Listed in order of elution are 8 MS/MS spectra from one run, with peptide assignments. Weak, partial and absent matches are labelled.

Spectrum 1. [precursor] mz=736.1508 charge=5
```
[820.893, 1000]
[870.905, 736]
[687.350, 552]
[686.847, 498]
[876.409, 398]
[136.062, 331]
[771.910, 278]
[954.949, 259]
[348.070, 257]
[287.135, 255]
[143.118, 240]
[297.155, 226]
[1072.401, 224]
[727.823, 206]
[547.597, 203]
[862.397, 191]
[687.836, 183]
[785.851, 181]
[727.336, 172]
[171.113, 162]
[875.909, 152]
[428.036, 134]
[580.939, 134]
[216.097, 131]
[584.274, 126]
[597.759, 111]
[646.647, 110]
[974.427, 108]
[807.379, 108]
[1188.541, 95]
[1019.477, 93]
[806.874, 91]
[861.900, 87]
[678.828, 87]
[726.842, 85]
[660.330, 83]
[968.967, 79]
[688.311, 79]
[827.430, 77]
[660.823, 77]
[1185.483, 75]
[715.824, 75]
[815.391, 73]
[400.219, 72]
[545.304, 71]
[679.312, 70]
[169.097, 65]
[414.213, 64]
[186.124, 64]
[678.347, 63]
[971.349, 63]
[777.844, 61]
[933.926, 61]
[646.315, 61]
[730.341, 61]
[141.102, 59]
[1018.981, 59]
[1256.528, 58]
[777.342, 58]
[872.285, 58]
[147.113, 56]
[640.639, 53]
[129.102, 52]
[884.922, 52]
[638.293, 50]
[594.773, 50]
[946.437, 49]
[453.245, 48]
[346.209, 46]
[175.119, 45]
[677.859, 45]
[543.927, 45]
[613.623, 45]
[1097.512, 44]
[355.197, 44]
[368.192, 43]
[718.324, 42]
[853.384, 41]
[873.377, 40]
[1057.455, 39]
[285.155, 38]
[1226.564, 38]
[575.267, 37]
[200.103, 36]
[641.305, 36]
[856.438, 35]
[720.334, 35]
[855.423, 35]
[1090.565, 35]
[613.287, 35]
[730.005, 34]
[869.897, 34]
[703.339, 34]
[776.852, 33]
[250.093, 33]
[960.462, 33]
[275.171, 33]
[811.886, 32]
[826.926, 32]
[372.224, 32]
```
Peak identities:
- 129.102: y1-H2O
- 141.102: int. PA-CO
- 143.118: a2
- 147.113: y1
- 169.097: int. PA
- 171.113: b2
- 200.103: int. AQ
- 216.097: int. NT
- 275.171: y2
- 285.155: b3
- 297.155: int. QPA
- 346.209: y3
- 368.192: b4-H2O
- 372.224: int. DKK
- 453.245: int. QPLN
- 545.304: y5
- 547.597: y14+++
- 580.939: b16+++
- 594.773: y10++
- 613.287: b17+++
- 613.623: b17+++ iso1
- 646.315: y17+++
- 646.647: y17+++ iso1
- 660.330: y6
- 715.824: y12++
- 771.910: y14-H3PO4++
- 806.874: b15++
- 807.379: b15++ iso1
- 811.886: y14-H2O++
- 820.893: y14++
- 861.900: b16-H2O++
- 862.397: b16-NH3++
- 870.905: b16++
- 875.909: y15-H2O++
- 876.409: y15-NH3++
- 884.922: y15++
- 946.437: b18-NH3++
- 954.949: b18++
- 960.462: y17-NH3++
- 968.967: y17++
- 1018.981: b19++
- 1019.477: b19++ iso1
- 1090.565: y10-H3PO4
- 1188.541: y10
Best match: AVNTEEDDKKDQPAAQPAQPLNQPHT[Phospho]IDAQAQK [0.90]
Mods: phosphorylation on T26
Explained intensity: 52%
Species: Pseudomonas aeruginosa
Neutral mass: 3675.718 Da

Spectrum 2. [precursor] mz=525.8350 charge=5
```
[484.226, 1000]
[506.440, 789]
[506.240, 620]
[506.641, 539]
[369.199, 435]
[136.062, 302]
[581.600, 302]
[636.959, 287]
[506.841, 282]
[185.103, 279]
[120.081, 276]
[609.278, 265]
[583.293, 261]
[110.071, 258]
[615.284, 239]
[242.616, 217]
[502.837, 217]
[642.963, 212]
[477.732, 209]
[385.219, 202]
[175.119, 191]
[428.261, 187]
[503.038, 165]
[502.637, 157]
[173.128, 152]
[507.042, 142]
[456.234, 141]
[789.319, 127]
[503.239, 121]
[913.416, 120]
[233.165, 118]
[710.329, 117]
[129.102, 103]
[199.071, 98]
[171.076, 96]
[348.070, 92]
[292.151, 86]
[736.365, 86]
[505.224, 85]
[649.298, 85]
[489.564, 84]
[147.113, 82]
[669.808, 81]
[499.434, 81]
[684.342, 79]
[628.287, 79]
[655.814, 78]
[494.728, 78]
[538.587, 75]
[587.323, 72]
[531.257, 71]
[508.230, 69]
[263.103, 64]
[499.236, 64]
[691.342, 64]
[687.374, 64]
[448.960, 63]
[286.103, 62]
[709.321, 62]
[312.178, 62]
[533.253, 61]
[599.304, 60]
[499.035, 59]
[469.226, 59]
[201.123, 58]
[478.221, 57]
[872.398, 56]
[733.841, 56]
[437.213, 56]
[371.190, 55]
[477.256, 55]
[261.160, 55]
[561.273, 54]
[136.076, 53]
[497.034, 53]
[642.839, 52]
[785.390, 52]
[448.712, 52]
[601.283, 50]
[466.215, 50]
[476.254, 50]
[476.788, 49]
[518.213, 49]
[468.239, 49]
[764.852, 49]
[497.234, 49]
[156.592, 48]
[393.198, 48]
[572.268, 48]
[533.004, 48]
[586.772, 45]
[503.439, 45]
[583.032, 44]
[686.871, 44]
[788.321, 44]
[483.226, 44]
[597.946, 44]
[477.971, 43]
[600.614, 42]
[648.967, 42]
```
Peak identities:
- 110.071: imm(H)
- 120.081: imm(F)
- 156.592: y2++
- 175.119: y1
- 185.103: y3++
- 199.071: b2-H3PO4
- 242.616: y4++
- 286.103: b3-H3PO4
- 292.151: y5++
- 312.178: y2
- 369.199: y3
- 393.198: y7++
- 437.213: b8-H3PO4++
- 448.712: y8-H2O++
- 466.215: y4-H2O
- 484.226: y4
- 494.728: b9-H3PO4++
- 503.239: int. IHHD
- 506.240: prec-H3PO4^5
- 506.440: prec-H3PO4^5 iso1
- 506.641: prec-H3PO4^5 iso2
- 506.841: prec-H3PO4^5 iso3
- 531.257: y9++
- 583.293: y5
- 586.772: y10-NH3++
- 597.946: y16+++
- 599.304: b6-H3PO4
- 601.283: b12-H3PO4++
- 669.808: b13-H3PO4++
- 684.342: y6
- 710.329: y19+++
- 733.841: b14-H3PO4++
- 736.365: b7-H3PO4
- 785.390: y7
Best match: S[Phospho]ESLSIHHDVGGHQFETTVDGHR [0.85] / SES[Phospho]LSIHHDVGGHQFETTVDGHR [0.10] / SESLS[Phospho]IHHDVGGHQFETTVDGHR [0.05]
Positional isomers that this scan does not fully resolve.
Mods: phosphorylation on S1
Explained intensity: 51%
Species: Pseudomonas aeruginosa
Neutral mass: 2624.139 Da

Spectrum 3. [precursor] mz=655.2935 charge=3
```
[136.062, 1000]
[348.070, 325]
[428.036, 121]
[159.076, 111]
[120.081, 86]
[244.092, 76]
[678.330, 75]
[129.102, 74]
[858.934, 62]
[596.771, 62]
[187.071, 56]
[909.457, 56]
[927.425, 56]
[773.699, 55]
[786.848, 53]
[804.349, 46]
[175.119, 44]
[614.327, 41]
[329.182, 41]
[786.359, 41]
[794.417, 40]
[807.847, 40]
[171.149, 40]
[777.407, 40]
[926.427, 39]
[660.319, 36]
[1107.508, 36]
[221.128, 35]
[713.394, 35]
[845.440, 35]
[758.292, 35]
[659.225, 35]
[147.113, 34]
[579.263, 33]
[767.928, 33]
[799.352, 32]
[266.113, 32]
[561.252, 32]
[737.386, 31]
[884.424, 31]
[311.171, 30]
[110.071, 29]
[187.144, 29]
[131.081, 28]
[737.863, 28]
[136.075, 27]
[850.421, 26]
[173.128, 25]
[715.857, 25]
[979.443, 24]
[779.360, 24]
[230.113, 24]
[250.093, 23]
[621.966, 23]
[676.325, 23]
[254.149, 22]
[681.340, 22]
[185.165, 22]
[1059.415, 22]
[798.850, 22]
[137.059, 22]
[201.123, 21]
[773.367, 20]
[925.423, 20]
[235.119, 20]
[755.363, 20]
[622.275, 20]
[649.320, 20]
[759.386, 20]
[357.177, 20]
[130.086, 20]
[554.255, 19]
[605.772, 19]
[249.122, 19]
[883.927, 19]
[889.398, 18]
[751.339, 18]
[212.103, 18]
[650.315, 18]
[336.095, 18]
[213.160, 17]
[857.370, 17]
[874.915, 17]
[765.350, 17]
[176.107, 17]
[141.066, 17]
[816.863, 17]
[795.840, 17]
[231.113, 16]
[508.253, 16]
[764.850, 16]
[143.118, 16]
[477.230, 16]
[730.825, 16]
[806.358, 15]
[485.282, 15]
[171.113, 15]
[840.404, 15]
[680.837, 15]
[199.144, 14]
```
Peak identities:
- 110.071: imm(H)
- 129.102: y1-H2O
- 130.086: y1-NH3
- 147.113: y1
- 159.076: a2
- 187.071: b2
- 244.092: b3
- 329.182: a4
- 357.177: b4
- 554.255: b11++
- 561.252: y5-H3PO4
- 659.225: y5
- 660.319: y6-H3PO4
- 755.363: y14-H3PO4++
- 758.292: y6
- 759.386: y7-H3PO4
- 779.360: b8
- 795.840: y14-NH3++
- 804.349: y14++
- 840.404: y16-H3PO4++
- 857.370: y7
- 889.398: y16++
- 979.443: b10
- 1107.508: b11
Best match: DAGLPHTSAEQVVT[Phospho]DSEK [0.55] / DAGLPHTSAEQVVTDS[Phospho]EK [0.45]
Positional isomers that this scan does not fully resolve.
Species: Pseudomonas aeruginosa
Neutral mass: 1962.859 Da

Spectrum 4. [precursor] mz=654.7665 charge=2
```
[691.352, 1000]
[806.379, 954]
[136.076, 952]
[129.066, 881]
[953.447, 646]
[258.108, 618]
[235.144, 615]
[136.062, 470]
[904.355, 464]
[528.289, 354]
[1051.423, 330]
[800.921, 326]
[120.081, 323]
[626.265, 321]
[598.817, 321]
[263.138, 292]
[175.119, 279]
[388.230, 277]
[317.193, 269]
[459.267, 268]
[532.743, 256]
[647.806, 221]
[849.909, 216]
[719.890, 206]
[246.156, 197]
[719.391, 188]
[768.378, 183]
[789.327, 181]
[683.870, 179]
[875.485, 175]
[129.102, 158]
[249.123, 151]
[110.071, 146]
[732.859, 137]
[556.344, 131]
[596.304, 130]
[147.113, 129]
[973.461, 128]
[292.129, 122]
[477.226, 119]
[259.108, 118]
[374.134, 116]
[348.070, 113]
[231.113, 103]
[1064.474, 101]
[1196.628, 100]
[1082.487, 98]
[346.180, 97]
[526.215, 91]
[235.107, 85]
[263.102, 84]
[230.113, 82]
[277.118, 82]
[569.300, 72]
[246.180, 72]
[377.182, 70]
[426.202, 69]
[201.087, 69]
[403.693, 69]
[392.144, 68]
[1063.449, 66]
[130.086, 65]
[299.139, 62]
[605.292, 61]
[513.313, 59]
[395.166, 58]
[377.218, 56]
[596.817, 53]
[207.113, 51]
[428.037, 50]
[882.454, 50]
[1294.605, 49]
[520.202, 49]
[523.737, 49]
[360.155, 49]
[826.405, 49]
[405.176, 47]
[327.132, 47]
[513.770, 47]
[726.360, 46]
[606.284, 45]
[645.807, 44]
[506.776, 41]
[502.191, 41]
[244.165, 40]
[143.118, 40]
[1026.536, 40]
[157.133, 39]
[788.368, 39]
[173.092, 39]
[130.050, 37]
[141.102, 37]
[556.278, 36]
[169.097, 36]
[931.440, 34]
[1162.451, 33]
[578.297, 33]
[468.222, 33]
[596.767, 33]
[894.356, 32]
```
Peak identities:
- 120.081: imm(F)
- 129.066: b2
- 136.076: imm(Y)
- 173.092: int. AE-CO
- 175.119: y1
- 201.087: int. AE
- 230.113: a3
- 235.107: int. FD-CO
- 246.156: y2
- 249.123: int. EF-CO
- 258.108: b3
- 259.108: int. EF-H2O
- 263.102: int. FD
- 277.118: int. EF
- 317.193: y3
- 346.180: y7-H3PO4++
- 374.134: int. EFD-H2O
- 377.182: a4
- 388.230: y4
- 392.144: int. EFD
- 395.166: y7++
- 403.693: y8-H3PO4++
- 405.176: b4
- 459.267: y5
- 477.226: y9-H3PO4++
- 502.191: b5-H2O
- 520.202: b5
- 526.215: y9++
- 528.289: y6-H3PO4
- 626.265: y6
- 691.352: y7-H3PO4
- 789.327: y7
- 806.379: y8-H3PO4
- 894.356: b9-H3PO4
- 904.355: y8
- 953.447: y9-H3PO4
- 1051.423: y9
- 1082.487: y10-H3PO4
- 1162.451: y10-H2O
Best match: GAEFDYS[Phospho]AAAAR [0.99]
Mods: phosphorylation on S7
Explained intensity: 59%
Species: Pseudomonas aeruginosa
Neutral mass: 1307.518 Da

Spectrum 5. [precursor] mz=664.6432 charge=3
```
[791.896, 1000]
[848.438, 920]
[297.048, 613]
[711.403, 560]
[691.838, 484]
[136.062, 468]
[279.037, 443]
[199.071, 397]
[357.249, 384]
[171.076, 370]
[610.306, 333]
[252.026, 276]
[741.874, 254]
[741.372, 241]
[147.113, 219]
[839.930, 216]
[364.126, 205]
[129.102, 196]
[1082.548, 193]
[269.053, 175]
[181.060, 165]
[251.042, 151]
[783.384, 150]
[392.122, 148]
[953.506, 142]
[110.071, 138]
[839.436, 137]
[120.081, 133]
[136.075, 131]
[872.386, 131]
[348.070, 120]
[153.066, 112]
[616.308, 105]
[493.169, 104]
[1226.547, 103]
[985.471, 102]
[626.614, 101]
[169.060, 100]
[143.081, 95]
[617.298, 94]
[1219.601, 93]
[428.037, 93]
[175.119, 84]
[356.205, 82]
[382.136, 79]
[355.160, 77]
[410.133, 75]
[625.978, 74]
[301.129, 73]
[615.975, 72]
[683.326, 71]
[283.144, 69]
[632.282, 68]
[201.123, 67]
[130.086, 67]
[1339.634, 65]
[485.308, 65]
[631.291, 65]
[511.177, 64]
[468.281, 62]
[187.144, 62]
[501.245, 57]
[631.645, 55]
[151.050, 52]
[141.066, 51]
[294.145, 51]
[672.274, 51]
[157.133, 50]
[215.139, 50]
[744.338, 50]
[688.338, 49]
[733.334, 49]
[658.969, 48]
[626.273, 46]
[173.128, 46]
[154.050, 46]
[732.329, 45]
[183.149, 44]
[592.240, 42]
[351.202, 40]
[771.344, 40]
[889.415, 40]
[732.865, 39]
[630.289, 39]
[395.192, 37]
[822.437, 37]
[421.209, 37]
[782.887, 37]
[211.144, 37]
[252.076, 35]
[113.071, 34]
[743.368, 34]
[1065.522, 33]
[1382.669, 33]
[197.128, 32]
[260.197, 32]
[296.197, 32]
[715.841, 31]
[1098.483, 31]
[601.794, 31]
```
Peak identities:
- 110.071: imm(H)
- 129.102: y1-H2O
- 130.086: y1-NH3
- 136.075: imm(Y)
- 147.113: y1
- 173.128: int. SL-CO
- 183.149: int. PL-CO
- 187.144: int. LT-CO
- 197.128: int. LT-H2O
- 199.071: b2-H3PO4
- 201.123: int. SL
- 211.144: int. PL
- 215.139: int. LT
- 260.197: y2
- 269.053: a2
- 279.037: b2-H2O
- 297.048: b2
- 301.129: int. YH
- 355.160: int. QPE
- 356.205: y6++
- 357.249: y3
- 382.136: a3
- 392.122: b3-H2O
- 410.133: b3
- 468.281: y4-NH3
- 485.308: y4
- 493.169: b4-H2O
- 501.245: int. TVYH
- 511.177: b4
- 592.240: b5-H2O
- 601.794: y10-NH3++
- 610.306: y10++
- 658.969: prec-NH3+++
- 683.326: y11-NH3++
- 691.838: y11++
- 711.403: y6
- 732.865: y12-NH3++
- 741.372: y12++
- 741.874: y12++ iso1
- 782.887: y13-H2O++
- 783.384: y13-NH3++
- 791.896: y13++
- 822.437: y7-NH3
- 839.436: y14-H2O++
- 839.930: y14-NH3++
- 848.438: y14++
- 953.506: y8
- 1065.522: y9-NH3
- 1082.548: y9
- 1219.601: y10
- 1382.669: y11
Best match: [Acetyl]-S[Phospho]SLTVYHENQPEQPLK [0.65] / [Acetyl]-SS[Phospho]LTVYHENQPEQPLK [0.35]
Positional isomers that this scan does not fully resolve.
Species: Pseudomonas aeruginosa
Neutral mass: 1990.908 Da

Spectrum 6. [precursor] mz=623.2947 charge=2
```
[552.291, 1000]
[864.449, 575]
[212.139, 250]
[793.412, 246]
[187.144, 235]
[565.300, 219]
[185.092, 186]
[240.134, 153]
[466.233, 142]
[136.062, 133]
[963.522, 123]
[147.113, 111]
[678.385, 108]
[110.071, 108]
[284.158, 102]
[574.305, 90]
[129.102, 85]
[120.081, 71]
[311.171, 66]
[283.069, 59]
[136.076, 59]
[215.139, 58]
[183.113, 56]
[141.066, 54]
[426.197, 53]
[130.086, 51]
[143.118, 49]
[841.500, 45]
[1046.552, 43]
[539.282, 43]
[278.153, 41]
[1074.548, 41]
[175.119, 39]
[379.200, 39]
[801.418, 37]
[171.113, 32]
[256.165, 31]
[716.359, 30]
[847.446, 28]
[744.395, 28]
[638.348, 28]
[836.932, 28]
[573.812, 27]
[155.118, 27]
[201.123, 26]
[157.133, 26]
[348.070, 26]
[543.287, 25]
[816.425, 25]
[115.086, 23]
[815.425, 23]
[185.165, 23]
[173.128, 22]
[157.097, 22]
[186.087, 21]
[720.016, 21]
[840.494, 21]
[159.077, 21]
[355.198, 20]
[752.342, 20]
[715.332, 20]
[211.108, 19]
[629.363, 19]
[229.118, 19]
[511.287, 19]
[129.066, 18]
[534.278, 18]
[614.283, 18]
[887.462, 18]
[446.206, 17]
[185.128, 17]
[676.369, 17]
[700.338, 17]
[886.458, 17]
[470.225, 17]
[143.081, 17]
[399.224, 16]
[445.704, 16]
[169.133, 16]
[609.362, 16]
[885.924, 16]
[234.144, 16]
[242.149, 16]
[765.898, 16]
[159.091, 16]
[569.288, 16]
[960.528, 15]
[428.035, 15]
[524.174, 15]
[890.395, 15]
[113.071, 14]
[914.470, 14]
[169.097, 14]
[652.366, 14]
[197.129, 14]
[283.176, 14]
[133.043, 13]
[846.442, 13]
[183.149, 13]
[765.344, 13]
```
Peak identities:
- 129.102: y1-H2O
- 130.086: y1-NH3
- 147.113: y1
- 185.092: b2-H3PO4
- 278.153: y2
- 283.069: b2
- 284.158: b3-H3PO4
- 355.198: b4-H3PO4
- 379.200: y3
- 399.224: int. VADI
- 466.233: y4
- 470.225: b5-H3PO4
- 565.300: y5
- 574.305: prec-H3PO4++
- 614.283: prec-H2O++
- 678.385: y6
- 793.412: y7
- 846.442: y8-H2O
- 864.449: y8
- 963.522: y9
- 1046.552: y10-H3PO4
Best match: TT[Phospho]VADIVSTMK [0.60] / T[Phospho]TVADIVSTMK [0.40]
Positional isomers that this scan does not fully resolve.
Species: Pseudomonas aeruginosa
Neutral mass: 1244.575 Da

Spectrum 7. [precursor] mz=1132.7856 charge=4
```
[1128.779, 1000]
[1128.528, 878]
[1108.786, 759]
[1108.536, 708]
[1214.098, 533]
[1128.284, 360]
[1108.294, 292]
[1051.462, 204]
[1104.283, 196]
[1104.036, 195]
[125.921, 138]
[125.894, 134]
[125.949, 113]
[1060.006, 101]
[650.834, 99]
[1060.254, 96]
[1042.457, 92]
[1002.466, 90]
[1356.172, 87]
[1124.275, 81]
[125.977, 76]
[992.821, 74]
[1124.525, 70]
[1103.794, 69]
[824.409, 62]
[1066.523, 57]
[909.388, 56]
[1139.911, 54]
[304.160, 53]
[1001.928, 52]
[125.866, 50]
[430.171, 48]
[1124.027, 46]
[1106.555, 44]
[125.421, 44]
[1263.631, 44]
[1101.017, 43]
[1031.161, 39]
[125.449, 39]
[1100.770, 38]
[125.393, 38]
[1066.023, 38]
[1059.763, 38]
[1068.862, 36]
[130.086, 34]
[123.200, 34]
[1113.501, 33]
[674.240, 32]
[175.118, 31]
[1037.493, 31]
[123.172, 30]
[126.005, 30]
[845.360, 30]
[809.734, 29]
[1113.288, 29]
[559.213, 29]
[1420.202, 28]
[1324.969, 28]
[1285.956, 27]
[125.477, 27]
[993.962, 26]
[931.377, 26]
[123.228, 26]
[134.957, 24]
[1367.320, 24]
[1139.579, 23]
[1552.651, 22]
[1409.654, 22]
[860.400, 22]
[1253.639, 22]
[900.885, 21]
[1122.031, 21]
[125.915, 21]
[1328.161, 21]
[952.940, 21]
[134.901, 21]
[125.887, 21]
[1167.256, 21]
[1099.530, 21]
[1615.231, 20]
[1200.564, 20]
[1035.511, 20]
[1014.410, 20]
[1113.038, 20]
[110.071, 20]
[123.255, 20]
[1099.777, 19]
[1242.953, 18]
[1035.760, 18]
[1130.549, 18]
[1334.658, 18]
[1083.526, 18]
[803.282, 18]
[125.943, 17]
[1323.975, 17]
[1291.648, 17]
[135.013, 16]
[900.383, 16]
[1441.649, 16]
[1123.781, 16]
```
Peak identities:
- 110.071: imm(H)
- 175.118: y1
- 304.160: y2
- 430.171: b3
- 559.213: b4
- 650.834: y10++
- 674.240: b5
- 803.282: b6
- 809.734: y21+++
- 824.409: y13++
- 845.360: b13++
- 860.400: b14-H3PO4++
- 900.383: b14-H2O++
- 900.885: b14-H2O++ iso1
- 909.388: b14++
- 931.377: b7
- 952.940: b16-H3PO4++
- 992.821: y26+++
- 1001.928: b16++
- 1002.466: b17-H3PO4++
- 1014.410: b8-H3PO4
- 1031.161: y27+++
- 1042.457: b17-H2O++
- 1051.462: b17++
- 1066.023: y18++
- 1066.523: y18++ iso1
- 1068.862: y28+++
- 1106.555: y8
- 1108.294: prec-H3PO4++++
- 1108.536: prec-H3PO4++++ iso1
- 1108.786: prec-H3PO4++++ iso2
- 1128.284: prec-H2O++++
- 1128.528: prec-NH3++++
- 1128.779: prec-NH3++++ iso1
- 1139.579: y30+++
- 1139.911: y30+++ iso1
- 1214.098: y21++
- 1263.631: y22++
- 1323.975: y34+++
- 1334.658: b24-H3PO4++
- 1356.172: y24++
- 1420.202: y25++
- 1552.651: b12
Best match: EYHEDEKT[Phospho]VLLDHQGQVPAQGPLTDFAEPPRFEQLEER [0.99]
Mods: phosphorylation on T8
Explained intensity: 71%
Species: Pseudomonas aeruginosa
Neutral mass: 4527.113 Da

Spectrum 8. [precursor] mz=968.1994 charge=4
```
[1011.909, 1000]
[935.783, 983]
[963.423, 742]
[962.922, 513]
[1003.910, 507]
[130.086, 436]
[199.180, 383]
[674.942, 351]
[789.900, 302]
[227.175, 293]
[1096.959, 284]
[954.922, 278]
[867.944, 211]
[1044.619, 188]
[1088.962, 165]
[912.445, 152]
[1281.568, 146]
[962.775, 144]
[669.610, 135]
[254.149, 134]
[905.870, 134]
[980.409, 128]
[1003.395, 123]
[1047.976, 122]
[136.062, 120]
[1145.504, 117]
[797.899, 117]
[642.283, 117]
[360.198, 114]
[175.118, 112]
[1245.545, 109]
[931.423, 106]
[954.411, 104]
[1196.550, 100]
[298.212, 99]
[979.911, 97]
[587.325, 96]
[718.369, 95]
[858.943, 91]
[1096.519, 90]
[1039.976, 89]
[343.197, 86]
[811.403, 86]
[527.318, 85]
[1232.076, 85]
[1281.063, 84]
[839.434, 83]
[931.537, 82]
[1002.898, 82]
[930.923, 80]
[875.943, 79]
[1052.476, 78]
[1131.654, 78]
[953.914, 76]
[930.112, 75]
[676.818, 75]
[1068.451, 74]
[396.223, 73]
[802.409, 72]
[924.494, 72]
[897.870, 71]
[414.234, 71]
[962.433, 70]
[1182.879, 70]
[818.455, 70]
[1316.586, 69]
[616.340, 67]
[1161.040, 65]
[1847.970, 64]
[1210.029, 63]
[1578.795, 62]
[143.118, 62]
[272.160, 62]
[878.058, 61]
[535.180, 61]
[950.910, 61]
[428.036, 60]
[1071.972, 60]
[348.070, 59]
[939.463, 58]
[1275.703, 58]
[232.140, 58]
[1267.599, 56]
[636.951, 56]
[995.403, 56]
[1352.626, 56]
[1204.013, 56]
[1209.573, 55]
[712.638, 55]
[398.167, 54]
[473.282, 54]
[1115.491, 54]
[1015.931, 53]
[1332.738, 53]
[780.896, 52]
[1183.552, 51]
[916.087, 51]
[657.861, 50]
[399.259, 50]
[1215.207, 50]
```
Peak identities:
- 175.118: y1
- 199.180: a2
- 227.175: b2
- 232.140: y2
- 298.212: b3
- 360.198: y4
- 398.167: int. PDGQ
- 399.259: b4
- 414.234: int. LATQ
- 473.282: y5
- 527.318: b5
- 587.325: y6
- 657.861: b14-H2O++
- 674.942: y19+++
- 712.638: y20+++
- 718.369: y7
- 780.896: b16-H2O++
- 789.900: b16++
- 818.455: b8
- 839.434: b17++
- 858.943: b18-H2O++
- 867.944: b18++
- 905.870: y17++
- 912.445: y9
- 924.494: b19++
- 931.537: b9
- 962.922: y19-H3PO4++
- 963.423: y19-H3PO4++ iso1
- 979.911: y19-CH4SO++
- 980.409: y19-CH4SO++ iso1
- 1002.898: y19-H2O++
- 1003.395: y19-NH3++
- 1011.909: y19++
- 1044.619: b10
- 1047.976: y21-H3PO4++
- 1068.451: y20++
- 1096.959: y21++
- 1131.654: b11
- 1204.013: y23++
- 1209.573: y12-H3PO4
- 1215.207: y36+++
- 1275.703: b13
- 1578.795: b16
- 1847.970: b19
Best match: LLATQPHGLISGSGMDVGLPDGQM[Oxidation]GNS[Phospho]EVGHMNLGAGR [0.99]
Mods: oxidation on M24 and phosphorylation on S27
Explained intensity: 52%
Species: Pseudomonas aeruginosa
Neutral mass: 3868.768 Da

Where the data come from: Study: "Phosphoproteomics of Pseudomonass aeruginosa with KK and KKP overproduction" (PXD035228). Material from Pseudomonas aeruginosa PAO1 was analysed. LB cultures with L-arabinose induction; urea lysis, trypsin digestion, reduction/alkylation, phosphopeptide enrichment; nano-LC (EASY-nLC 1000, 15 cm C18) with data-dependent MS/MS on Q Exactive Plus/HF; MaxQuant search. Conditions of this sample: strain: PAO1; genotype: overexpression of pfkA-pfkB-pfpC (KKP) from pHERD20T; treatment: L-arabinose induction; medium: LB with ampicillin. The sample was digested using trypsin. Acquired on Q Exactive HF with HCD.